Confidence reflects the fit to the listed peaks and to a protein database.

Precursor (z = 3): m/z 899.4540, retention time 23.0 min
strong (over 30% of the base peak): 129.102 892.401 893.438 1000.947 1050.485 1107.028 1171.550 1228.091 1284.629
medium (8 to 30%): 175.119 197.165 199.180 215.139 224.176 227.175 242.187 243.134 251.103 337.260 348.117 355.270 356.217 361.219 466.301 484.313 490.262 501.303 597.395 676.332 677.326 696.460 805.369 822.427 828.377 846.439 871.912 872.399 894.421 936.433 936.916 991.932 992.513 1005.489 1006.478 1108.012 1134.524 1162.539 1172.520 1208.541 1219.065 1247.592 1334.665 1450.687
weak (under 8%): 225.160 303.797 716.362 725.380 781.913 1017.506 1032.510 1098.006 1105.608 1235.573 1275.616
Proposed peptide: KLIELVEESGISELEISEGEESVR with a sodium ion in place of a proton (+21.982 Da) (unlocalised) (confidence 90%)
From protein: Biotin carboxyl carrier protein of acetyl-CoA carboxylase (accB, P0ABE0); Position in protein: 8-31; Neutral mass: 2695.340 Da
Fragment annotation: {"175.119": "y1", "361.219": "y3", "490.262": "y4", "676.332": "y6", "805.369": "y7", "892.401": "y8", "1005.489": "y9", "1134.524": "y10", "871.912": "y16++", "936.433": "y17++", "1000.947": "y18++", "1050.485": "y19++", "1107.028": "y20++", "1171.550": "y21++", "1228.091": "y22++", "1284.629": "y23++", "242.187": "b2", "355.270": "b3", "484.313": "b4", "597.395": "b5", "696.460": "b6", "725.380": "b13++", "781.913": "b14++", "846.439": "b15++", "991.932": "y18-H2O++", "1098.006": "y20-H2O++", "1162.539": "y21-H2O++", "1275.616": "y23-H2O++", "224.176": "b2-H2O", "225.160": "b2-NH3", "337.260": "b3-H2O", "466.301": "b4-H2O", "716.362": "b13-H2O++", "893.438": "precursor-H2O+++", "199.180": "int LI-CO", "215.139": "int IE-CO", "227.175": "int LI", "243.134": "int IE", "356.217": "int LIE"}

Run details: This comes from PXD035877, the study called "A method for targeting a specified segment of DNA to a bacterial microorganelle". The sample derives from Escherichia coli. Strep-Tactin XT affinity-purified microcompartments separated by SDS-PAGE; ~5 mm gel bands reduced, alkylated, trypsin digested; nano C18 LC with NanoMate electrospray, Bruker solariX XR FT-ICR, HCD MS/MS, Sequest HT search. Recorded for this sample: strain: JW0336 (Keio collection, lacI deletion); material: affinity-purified Pdu microcompartments; treatment: L-arabinose induction; dose: 0.4% L-arabinose; time: 1 h induction; medium: M9 minimal medium with 0.2% glucose; extract: SDS-PAGE gel band tryptic digest; method: nanoLC C18, solariX XR FT-ICR, HCD MS/MS. Cleaved with trypsin. The experiment used HCD for fragmentation.